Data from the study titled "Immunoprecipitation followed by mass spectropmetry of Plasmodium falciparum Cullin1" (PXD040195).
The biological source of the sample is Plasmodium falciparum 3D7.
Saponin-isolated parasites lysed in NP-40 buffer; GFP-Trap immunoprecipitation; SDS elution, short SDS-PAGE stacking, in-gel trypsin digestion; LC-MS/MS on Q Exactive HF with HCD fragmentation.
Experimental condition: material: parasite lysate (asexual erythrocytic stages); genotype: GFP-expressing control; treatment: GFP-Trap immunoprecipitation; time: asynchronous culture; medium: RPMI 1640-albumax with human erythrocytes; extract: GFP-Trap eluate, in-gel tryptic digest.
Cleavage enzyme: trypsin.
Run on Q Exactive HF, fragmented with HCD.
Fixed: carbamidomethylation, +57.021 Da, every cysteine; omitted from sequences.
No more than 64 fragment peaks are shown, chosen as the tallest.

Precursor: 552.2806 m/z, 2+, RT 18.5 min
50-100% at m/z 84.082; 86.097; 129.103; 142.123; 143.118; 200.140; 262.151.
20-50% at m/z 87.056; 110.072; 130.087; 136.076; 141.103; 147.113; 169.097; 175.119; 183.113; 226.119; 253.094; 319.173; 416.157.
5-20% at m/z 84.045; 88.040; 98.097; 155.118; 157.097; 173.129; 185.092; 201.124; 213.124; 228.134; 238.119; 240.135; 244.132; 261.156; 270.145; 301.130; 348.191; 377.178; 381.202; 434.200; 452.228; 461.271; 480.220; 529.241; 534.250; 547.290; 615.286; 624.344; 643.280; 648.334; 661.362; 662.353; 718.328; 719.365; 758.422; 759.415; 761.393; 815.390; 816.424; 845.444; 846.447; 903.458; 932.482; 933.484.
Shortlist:
1) NLDHYLSNK, almost certain, 99%
Modified residues: none | Molecular formula: C48H74N14O16 | Theoretical neutral mass: 1102.5407 Da | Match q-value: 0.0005
Matched peaks: L/I immonium at 86.097, y1-H2O at 129.103, K-NH3 immonium at 84.082, a2 at 200.140, H immonium at 110.072, y1 at 147.113, DHY internal at 416.157, y1-NH3 at 130.087, Y immonium at 136.076, a1 at 87.056, b4 at 480.220, y3 at 348.191, D immonium at 88.040, b2 at 228.134, y5 at 624.344, a5 at 615.286, y4 at 461.271, y2 at 261.156, b5 at 643.280, a4 at 452.228, y6 at 761.393, y6(2+) at 381.202, y2-NH3 at 244.132, LDHY internal at 529.241